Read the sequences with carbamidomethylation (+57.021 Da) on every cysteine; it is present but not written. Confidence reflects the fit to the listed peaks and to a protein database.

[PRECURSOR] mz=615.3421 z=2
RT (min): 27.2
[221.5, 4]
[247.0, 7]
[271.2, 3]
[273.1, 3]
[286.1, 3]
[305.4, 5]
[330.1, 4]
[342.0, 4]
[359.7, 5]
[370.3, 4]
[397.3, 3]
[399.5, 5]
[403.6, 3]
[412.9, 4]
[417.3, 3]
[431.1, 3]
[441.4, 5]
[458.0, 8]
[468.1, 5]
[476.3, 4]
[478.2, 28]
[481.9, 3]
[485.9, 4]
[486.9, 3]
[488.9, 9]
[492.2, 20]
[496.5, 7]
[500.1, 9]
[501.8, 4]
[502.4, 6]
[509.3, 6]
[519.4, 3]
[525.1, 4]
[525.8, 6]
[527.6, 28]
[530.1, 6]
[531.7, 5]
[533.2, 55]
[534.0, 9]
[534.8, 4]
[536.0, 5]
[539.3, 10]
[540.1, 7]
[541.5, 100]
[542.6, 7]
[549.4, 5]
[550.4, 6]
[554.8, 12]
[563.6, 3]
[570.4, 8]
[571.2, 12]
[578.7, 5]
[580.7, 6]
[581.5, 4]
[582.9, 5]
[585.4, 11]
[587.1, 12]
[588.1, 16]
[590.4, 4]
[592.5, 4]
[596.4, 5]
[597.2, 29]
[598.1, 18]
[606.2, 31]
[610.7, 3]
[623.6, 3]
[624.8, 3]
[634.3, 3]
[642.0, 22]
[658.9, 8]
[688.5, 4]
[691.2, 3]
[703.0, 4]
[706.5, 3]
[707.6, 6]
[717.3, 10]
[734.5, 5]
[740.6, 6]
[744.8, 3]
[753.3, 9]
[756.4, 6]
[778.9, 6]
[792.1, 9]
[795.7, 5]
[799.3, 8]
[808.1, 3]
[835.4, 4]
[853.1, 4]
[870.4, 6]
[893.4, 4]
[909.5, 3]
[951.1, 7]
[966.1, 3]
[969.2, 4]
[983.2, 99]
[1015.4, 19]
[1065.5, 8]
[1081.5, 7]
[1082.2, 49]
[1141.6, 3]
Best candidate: TLDKIANNIVE
ID confidence: 99%
Not ruled out: n/a
Modifications: none
Molecular formula: C53H92N14O19
Calculated monoisotopic mass: 1228.6663 Da
Mass error: +2.7 ppm
Backbone bonds with an ion: 7 of 10
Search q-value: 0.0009
Protein match: Nitroreductase (C8U37_106113, A0A2T5IMD7)
Species: Trichococcus patagoniensis
Annotation: 247.0 y2, 330.1 b3, 342.0 y3-H2O, 458.0 b4, 492.2 b9++, 541.5 b10++, 571.2 b5, 588.1 y5, 606.2 precursor-H2O++, 642.0 b6 or y6-NH3, 658.9 y6, 853.1 b8-NH3, 983.2 b9, 1015.4 y9, 1082.2 b10

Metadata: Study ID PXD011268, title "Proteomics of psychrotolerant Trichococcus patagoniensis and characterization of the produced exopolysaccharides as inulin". Sample species: Trichococcus patagoniensis. Proteolysis: trypsin. For these measurements the instrument was LTQ Orbitrap and fragmentation was done by CID. The fragment scans are low resolution (about ±0.5 m/z).